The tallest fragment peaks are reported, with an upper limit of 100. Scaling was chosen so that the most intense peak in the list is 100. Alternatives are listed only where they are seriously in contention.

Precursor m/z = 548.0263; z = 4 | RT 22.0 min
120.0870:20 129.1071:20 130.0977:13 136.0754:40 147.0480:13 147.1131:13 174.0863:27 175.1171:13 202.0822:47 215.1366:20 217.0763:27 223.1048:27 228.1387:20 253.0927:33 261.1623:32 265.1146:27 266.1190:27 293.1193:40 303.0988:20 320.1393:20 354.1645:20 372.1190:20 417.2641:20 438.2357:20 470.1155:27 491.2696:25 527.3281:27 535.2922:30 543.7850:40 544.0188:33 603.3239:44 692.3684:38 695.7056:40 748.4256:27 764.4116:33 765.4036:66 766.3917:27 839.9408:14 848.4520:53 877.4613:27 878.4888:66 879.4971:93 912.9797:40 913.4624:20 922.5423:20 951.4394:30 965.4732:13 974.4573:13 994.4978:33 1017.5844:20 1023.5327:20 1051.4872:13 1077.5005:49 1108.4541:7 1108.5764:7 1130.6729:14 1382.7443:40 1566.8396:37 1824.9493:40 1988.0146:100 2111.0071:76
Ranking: {"NSYEEALDHLETLKRENK": "99%"}
Modified residues: none | Molecular formula: C93H149N27O34 | Calculated mass: 2188.0760 Da | Error: +0.0 ppm | Share of listed intensity explained: 30% | Bond coverage: 9 of 17 | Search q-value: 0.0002 | Observed mass: 2188.076 Da | Order not fixed by the main ion series: N1-S2, D8-H9, E11-N17
Matched peaks: y16 = 1988.0146 | y14^2+ = 848.4520 | b2 = 202.0822 | Y immonium = 136.0754 | y15^2+ = 912.9797 | y15 = 1824.9493 | y11 = 1382.7443 | y13 = 1566.8396 | y16^2+ = 994.4978 | a2 = 174.0863 | int(LKRE) = 527.3281 | y12^2+ = 748.4256 | y8 = 1017.5844 | y9 = 1130.6729 | y14-NH3^2+ = 839.9408 | y1 = 147.1131

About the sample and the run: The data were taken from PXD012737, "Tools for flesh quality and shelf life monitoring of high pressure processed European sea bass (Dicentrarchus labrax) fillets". In terms of species, the sample is from Dicentrarchus labrax. Sample conditions: run type: pooled QC. The peptides come from proteins digested with trypsin. Instrument of acquisition: TripleTOF 5600.